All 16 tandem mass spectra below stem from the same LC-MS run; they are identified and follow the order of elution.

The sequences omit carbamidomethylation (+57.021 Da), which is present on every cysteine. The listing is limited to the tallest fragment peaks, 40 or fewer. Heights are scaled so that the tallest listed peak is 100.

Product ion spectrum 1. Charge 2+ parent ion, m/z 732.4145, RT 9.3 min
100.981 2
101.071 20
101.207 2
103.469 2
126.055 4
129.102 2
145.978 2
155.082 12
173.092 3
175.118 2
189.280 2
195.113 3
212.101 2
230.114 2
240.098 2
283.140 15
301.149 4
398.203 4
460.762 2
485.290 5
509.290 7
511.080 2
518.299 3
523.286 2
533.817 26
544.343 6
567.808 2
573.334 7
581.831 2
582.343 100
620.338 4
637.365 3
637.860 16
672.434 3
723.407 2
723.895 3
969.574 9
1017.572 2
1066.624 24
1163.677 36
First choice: ATQPPPAEKPATKK (90%)
Precursor error: +0.0 ppm
Explained intensity: 89%
Peak identities: y(11)^2 (582.343); y(11) (1163.677); y(10)^2 (533.817); y(10) (1066.624); Q immonium (101.071); y(12)-NH3^2 (637.860); b(3)-H2O (283.140); b(2)-H2O (155.082); y(9) (969.574); y(11)-H2O^2 (573.334); y(5) (544.343); y(9)^2 (485.290); internal PPPAEK (620.338); b(4) (398.203); b(3) (301.149); y(12)-H2O^2 (637.365); b(2) (173.092); precursor-NH3^2 (723.895); internal PP (195.113); y(6) (672.434); y(1)-H2O (129.102); internal TQ-H2O (212.101); internal PPAEK (523.286); precursor-H2O^2 (723.407); internal TQ (230.114)

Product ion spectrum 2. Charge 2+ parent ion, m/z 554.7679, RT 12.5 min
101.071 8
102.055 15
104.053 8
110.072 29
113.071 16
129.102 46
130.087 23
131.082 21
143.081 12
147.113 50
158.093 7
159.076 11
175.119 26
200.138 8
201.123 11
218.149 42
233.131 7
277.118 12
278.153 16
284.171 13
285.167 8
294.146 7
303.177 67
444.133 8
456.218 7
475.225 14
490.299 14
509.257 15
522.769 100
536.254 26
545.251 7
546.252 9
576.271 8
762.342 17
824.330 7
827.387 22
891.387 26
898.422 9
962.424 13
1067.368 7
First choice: M(+15.99)RTDLEEAK (90%)
Precursor error: -1.6 ppm
Explained intensity: 52%
Peak identities: precursor-CH4SO^2 (522.769); y(1) (147.113); y(1)-H2O (129.102); y(2) (218.149); b(7) (891.387); y(1)-NH3 (130.087); b(7)-CH4SO (827.387); b(6) (762.342); E immonium (102.055); b(8) (962.424); y(2)-NH3 (201.123); b(8)-CH4SO (898.422); precursor-NH3^2 (546.252); M immonium (104.053); y(2)-H2O (200.138); b(4)-CH4SO (456.218)

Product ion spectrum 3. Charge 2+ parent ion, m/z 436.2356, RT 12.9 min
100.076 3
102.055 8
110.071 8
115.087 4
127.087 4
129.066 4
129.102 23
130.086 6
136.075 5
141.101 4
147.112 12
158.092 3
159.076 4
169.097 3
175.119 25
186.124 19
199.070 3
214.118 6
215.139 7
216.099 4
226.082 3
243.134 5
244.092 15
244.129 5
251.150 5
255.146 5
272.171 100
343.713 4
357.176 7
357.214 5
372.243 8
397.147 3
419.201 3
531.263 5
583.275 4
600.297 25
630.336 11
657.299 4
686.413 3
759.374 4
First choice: NELKDPR (90%)
Precursor error: +0.8 ppm
Explained intensity: 58%
Peak identities: y(2) (272.171); y(1) (175.119); b(5) (600.297); b(2) (244.092); E immonium (102.055); b(3) (357.176); internal EL-CO (215.139); internal EL (243.134); internal LKD (357.214); internal KD (244.129); y(2)-NH3 (255.146); a(2) (216.099); b(5)-NH3 (583.275); b(2)-H2O (226.082); y(1)-NH3 (158.092)

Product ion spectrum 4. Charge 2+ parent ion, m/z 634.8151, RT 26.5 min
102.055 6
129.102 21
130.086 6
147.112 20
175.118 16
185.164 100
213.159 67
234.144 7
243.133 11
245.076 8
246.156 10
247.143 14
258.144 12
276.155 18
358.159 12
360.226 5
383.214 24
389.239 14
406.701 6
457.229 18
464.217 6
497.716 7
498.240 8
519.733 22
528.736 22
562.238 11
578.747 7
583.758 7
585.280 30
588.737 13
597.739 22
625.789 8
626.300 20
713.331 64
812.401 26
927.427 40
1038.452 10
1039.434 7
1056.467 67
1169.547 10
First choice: VLEDVSQDHAR (99%)
Precursor error: -0.0 ppm
Explained intensity: 76%
Peak identities: a(2) (185.164); y(9) (1056.467); b(2) (213.159); y(6) (713.331); y(8) (927.427); y(10)^2 (585.280); y(7) (812.401); y(3) (383.214); y(9)^2 (528.736); y(9)-H2O^2 (519.733); y(5) (626.300); b(4) (457.229); y(1) (175.118); internal LED (358.159); internal LE (243.133); y(2) (246.156); y(9)-H2O (1038.452); y(10) (1169.547); y(4) (498.240); internal ED (245.076); y(9)-NH3 (1039.434); y(7)^2 (406.701); E immonium (102.055); y(8)^2 (464.217)

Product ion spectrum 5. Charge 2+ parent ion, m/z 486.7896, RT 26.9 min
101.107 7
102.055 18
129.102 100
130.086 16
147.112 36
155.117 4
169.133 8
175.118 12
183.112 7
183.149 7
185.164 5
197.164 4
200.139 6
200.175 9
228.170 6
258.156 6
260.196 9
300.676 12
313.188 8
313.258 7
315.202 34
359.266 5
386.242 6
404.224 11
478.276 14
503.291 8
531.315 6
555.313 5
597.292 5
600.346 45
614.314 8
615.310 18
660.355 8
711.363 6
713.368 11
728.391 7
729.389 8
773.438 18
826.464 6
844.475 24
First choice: KALEGDVIK (99%)
Precursor error: -0.5 ppm
Explained intensity: 54%
Peak identities: y(1)-H2O (129.102); y(1) (147.112); y(8) (844.475); E immonium (102.055); y(7) (773.438); y(1)-NH3 (130.086); precursor-NH3^2 (478.276); y(2) (260.196); y(6) (660.355); b(6) (614.314); a(1) (101.107); b(2)-NH3 (183.112); b(8) (826.464); b(2) (200.139); y(5) (531.315); b(6)-NH3 (597.292); y(3) (359.266)
Another precursor seems to contribute: KAAQSEIEPVQTR (3+), giving y(1) (175.118); y(3) (404.224); y(4) (503.291); y(5) (600.346); b(6) (615.310); b(7) (728.391); y(6) (729.389)

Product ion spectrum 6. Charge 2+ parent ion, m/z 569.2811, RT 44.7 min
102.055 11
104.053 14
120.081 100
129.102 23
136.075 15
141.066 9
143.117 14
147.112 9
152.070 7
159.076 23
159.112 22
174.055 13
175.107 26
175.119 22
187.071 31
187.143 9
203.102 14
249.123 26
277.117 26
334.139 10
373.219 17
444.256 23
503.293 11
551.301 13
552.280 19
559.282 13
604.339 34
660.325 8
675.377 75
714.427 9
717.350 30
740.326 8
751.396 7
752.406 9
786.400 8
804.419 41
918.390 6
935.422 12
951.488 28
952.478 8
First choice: GEFEATNTLR (99%)
Precursor error: +1.3 ppm
Explained intensity: 55%
Peak identities: F immonium (120.081); y(6) (675.377); y(7) (804.419); y(5) (604.339); b(2) (187.071); y(8) (951.488); internal EF (277.117); internal EF-CO (249.123); a(2) (159.076); y(1) (175.119); y(4) (503.293); E immonium (102.055); b(3) (334.139)

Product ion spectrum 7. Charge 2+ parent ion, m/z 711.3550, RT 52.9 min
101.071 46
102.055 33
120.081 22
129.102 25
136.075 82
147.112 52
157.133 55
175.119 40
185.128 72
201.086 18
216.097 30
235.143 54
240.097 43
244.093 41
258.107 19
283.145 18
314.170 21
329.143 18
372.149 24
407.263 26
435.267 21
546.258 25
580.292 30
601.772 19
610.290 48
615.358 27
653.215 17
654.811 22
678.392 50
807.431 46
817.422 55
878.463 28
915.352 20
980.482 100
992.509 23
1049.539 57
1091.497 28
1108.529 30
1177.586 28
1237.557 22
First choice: LAEQYSDAHFIK (99%)
Precursor error: -2.3 ppm
Explained intensity: 58%
Peak identities: y(8) (980.482); Y immonium (136.075); b(2) (185.128); a(2) (157.133); y(7) (817.422); y(1) (147.112); y(10)-H2O^2 (610.290); Q immonium (101.071); internal EQ-H2O (240.097); E immonium (102.055); y(9) (1108.529); y(5) (615.358); y(3) (407.263); y(1)-H2O (129.102); y(9)-NH3^2 (546.258); F immonium (120.081); y(11)^2 (654.811); b(3) (314.170); internal EQ (258.107); internal AE (201.086); internal AEQ (329.143)
Another precursor seems to contribute: NEQGNAEGSVFLR (2+), giving y(1) (175.119); b(2) (244.093); b(3) (372.149); y(3) (435.267); y(6) (678.392); y(7) (807.431); y(9) (992.509); y(10) (1049.539); y(11) (1177.586)

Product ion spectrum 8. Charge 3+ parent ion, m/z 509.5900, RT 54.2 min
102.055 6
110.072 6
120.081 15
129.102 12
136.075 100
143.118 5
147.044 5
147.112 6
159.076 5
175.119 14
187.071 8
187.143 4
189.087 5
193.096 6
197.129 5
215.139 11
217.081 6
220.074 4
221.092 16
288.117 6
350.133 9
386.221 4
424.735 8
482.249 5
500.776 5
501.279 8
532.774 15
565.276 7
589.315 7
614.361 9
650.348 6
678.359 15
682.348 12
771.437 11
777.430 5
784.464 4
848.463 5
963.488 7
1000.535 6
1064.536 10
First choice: YGEITDAVIM(+15.99)KDR (99%)
Precursor error: +2.3 ppm
Explained intensity: 83%
Peak identities: Y immonium (136.075); b(2) (221.092); y(5) (678.359); y(9)^2 (532.774); y(1) (175.119); y(12)^2 (682.348); internal IT (215.139); y(9) (1064.536); b(3) (350.133); y(5)-CH4SO (614.361); internal GE (187.071); y(4)-CH4SO (501.279); y(7)^2 (424.735); y(10)^2 (589.315); y(4) (565.276); y(8) (963.488); a(2) (193.096); y(12)-CH4SO^2 (650.348); y(9)-CH4SO (1000.535); E immonium (102.055); internal TD (217.081); internal TDA (288.117); y(8)^2 (482.249); internal GE-CO (159.076); y(7) (848.463); y(6) (777.430); internal TD-CO (189.087); internal IT-H2O (197.129); y(9)-CH4SO^2 (500.776); y(7)-CH4SO (784.464); internal IT-CO (187.143)

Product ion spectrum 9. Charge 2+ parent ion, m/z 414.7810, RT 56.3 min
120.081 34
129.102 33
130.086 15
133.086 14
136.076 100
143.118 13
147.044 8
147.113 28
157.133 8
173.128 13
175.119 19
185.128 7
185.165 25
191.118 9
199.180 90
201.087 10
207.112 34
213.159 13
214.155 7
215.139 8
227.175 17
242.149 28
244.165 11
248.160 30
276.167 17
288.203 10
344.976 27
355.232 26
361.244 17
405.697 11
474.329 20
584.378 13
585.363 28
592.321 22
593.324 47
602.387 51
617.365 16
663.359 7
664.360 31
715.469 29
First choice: IIQLITK (99%)
Precursor error: -0.7 ppm
Explained intensity: 42%
Peak identities: a(2) (199.180); y(5) (602.387); y(1)-H2O (129.102); y(2) (248.160); y(6) (715.469); y(5)-NH3 (585.363); y(1) (147.113); b(3) (355.232); y(4) (474.329); b(2) (227.175); y(3) (361.244); y(1)-NH3 (130.086); y(5)-H2O (584.378)

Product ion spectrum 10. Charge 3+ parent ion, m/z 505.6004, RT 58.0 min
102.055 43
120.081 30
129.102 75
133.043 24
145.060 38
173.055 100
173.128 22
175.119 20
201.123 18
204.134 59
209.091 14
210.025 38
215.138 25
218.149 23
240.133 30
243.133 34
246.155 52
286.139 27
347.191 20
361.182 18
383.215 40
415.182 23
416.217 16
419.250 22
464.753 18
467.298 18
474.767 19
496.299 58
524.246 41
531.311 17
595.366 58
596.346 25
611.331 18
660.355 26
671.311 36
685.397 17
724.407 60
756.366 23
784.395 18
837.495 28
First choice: KAPVAECVEAIEKA (90%)
Precursor error: -1.1 ppm
Explained intensity: 18%
Peak identities: E immonium (102.055); y(6) (660.355); b(6) (596.346); C(cam) immonium (133.043); y(2) (218.149); b(7) (756.366); y(3) (347.191); b(5) (467.298); y(2)-NH3 (201.123); y(5) (531.311)

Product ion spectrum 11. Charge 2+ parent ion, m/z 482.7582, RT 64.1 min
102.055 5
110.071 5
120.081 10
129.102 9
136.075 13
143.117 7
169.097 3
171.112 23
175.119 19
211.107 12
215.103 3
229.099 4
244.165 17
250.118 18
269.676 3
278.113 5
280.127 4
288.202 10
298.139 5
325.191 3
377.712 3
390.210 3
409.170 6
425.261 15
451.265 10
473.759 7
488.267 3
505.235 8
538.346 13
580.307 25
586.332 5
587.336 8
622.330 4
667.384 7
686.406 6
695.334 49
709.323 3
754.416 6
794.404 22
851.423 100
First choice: IGVDEYLR (99%)
Precursor error: -0.7 ppm
Explained intensity: 59%
Peak identities: y(7) (851.423); y(5) (695.334); y(4) (580.307); b(2) (171.112); y(6) (794.404); y(1) (175.119); Y immonium (136.075); y(2) (288.202); y(3) (451.265); a(2) (143.117); E immonium (102.055); internal VD (215.103)

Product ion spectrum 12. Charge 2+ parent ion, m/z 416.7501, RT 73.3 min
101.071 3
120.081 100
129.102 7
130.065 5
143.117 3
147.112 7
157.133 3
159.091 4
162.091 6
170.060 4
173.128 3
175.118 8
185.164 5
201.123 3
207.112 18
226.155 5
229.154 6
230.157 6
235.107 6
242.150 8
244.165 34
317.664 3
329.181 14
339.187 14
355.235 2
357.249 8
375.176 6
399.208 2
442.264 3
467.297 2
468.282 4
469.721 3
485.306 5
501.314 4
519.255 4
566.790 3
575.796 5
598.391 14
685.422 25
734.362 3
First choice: FSIQLPK (99%)
Precursor error: +0.2 ppm
Explained intensity: 74%
Peak identities: F immonium (120.081); y(2) (244.165); y(6) (685.422); a(2) (207.112); y(5) (598.391); internal SIQ (329.181); y(3) (357.249); internal IQ (242.150); y(1) (147.112); y(1)-H2O (129.102); b(2) (235.107); y(4) (485.306); y(2)-H2O (226.155); y(4)-NH3 (468.282); Q immonium (101.071); internal SIQL (442.264); internal SI-CO (173.128); internal SI (201.123); y(4)-H2O (467.297); internal IQL (355.235)

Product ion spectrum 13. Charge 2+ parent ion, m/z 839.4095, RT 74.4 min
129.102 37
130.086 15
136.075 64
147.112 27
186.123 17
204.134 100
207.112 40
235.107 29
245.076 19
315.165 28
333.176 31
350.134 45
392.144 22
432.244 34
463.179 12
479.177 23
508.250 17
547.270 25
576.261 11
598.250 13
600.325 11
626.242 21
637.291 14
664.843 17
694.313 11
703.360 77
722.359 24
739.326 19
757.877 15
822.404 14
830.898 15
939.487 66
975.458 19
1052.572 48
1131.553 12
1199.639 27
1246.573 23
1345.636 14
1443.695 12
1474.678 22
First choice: YADEFLVHGVDVEGK (99%)
Precursor error: -0.1 ppm
Explained intensity: 95%
Peak identities: y(2) (204.134); y(7) (703.360); y(9) (939.487); Y immonium (136.075); y(10) (1052.572); b(3) (350.134); a(2) (207.112); y(1)-H2O (129.102); y(4) (432.244); y(3) (333.176); b(2) (235.107); y(3)-H2O (315.165); y(11) (1199.639); y(1) (147.112); y(5) (547.270); y(13)^2 (722.359); b(11) (1246.573); b(4) (479.177); internal DEF (392.144); b(13) (1474.678); b(5) (626.242); b(6) (739.326); b(8) (975.458); internal DE (245.076); y(12)^2 (664.843); y(2)-H2O (186.123); precursor-NH3^2 (830.898); y(1)-NH3 (130.086); y(14)^2 (757.877); y(8)-H2O (822.404); b(12) (1345.636); a(5) (598.250); internal ADEF (463.179); b(10) (1131.553); y(13) (1443.695); y(11)^2 (600.325)

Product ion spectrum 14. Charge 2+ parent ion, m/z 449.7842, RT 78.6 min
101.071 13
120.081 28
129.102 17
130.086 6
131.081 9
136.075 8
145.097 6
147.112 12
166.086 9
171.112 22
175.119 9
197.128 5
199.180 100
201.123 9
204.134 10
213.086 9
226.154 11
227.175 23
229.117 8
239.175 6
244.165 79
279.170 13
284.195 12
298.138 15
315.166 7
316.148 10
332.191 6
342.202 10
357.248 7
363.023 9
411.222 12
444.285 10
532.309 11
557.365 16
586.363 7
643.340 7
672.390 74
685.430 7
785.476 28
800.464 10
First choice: LLDISLPK (99%)
Precursor error: +0.4 ppm
Explained intensity: 65%
Peak identities: a(2) (199.180); y(2) (244.165); y(6) (672.390); y(7) (785.476); b(2) (227.175); y(1)-H2O (129.102); y(5) (557.365); internal DIS-H2O (298.138); y(1) (147.112); y(2)-H2O (226.154); internal DIS (316.148); b(3) (342.202); y(4) (444.285); internal IS (201.123); internal LD (229.117); y(3) (357.248); y(1)-NH3 (130.086)

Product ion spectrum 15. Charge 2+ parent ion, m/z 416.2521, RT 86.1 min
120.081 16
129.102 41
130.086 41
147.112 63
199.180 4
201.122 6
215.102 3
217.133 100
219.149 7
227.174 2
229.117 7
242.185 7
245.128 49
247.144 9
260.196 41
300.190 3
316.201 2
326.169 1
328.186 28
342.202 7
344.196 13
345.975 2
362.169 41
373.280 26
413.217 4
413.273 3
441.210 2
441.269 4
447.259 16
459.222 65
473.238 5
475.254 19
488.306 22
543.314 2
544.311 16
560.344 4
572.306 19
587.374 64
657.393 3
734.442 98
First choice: FVPDLLK (99%)
Precursor error: -0.7 ppm
Explained intensity: 46%
Peak identities: b(4) (459.222); y(1) (147.112); y(1)-H2O (129.102); y(2) (260.196); y(1)-NH3 (130.086); y(3) (373.280); y(4) (488.306); b(5) (572.306); a(5) (544.311); F immonium (120.081); b(3) (344.196); b(2) (247.144); y(2)-H2O (242.185); a(2) (219.149); internal DLL (342.202); b(4)-H2O (441.210); a(3) (316.201); internal PDL (326.169)

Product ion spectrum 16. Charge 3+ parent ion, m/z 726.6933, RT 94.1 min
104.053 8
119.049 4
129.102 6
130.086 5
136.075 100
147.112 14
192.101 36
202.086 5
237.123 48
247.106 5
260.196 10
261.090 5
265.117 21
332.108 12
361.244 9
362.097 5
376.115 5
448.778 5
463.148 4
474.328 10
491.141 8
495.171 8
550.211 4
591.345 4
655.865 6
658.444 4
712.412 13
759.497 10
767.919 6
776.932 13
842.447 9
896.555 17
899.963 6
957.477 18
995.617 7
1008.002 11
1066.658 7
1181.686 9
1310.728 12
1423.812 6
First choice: YTDDMELEDAVHTAILTLK (99%)
Precursor error: +0.9 ppm
Explained intensity: 89%
Peak identities: Y immonium (136.075); a(2) (237.123); b(2) (265.117); y(17)^2 (957.477); y(8) (896.555); y(1) (147.112); y(13)^2 (712.412); y(14)^2 (776.932); y(12) (1310.728); internal TDD (332.108); y(18)^2 (1008.002); y(7) (759.497); y(2) (260.196); y(4) (474.328); y(15)^2 (842.447); y(11) (1181.686); y(3) (361.244); b(4) (495.171); internal DDME (491.141); M immonium (104.053); y(10) (1066.658); y(9) (995.617); y(16)^2 (899.963); y(1)-H2O (129.102); y(12)^2 (655.865); y(13) (1423.812); y(14)-H2O^2 (767.919); y(1)-NH3 (130.086); internal DME (376.115); internal ME (261.090); y(8)^2 (448.778); b(2)-H2O (247.106); y(11)^2 (591.345); y(6) (658.444); internal TDDM (463.148)

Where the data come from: The material is from Marchantia polymorpha. Conditions of this sample: run type: fraction series; material: thallus with rhizoids; pooled conditions: Tak-1, Tak-2, Mpfer-1, Mpmri-1; extract: strong cation exchange fractionation; fraction: SCX fraction 7. The sample was digested using trypsin. The measurements used Q Exactive Plus as the mass spectrometer and HCD for fragmentation.